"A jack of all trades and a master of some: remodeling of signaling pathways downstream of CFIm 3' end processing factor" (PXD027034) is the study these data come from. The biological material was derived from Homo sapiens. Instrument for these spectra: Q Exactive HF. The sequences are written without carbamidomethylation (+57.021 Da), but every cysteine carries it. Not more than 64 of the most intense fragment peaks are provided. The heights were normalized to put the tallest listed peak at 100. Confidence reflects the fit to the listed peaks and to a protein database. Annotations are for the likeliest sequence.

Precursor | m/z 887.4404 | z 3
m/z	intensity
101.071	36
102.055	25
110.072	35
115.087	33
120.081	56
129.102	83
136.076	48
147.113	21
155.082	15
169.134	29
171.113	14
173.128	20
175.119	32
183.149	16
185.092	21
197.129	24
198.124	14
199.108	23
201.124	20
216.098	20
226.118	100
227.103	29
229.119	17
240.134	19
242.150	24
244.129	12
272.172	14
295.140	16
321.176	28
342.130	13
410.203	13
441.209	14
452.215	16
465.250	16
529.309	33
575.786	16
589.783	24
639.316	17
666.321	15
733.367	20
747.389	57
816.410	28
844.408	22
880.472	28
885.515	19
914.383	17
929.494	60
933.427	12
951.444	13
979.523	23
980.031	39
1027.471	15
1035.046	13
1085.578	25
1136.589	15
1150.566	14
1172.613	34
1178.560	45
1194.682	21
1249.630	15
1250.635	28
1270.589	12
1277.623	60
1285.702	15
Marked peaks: none made
Peptide candidates: no peptide assigned
Observed mass: 2659.299 Da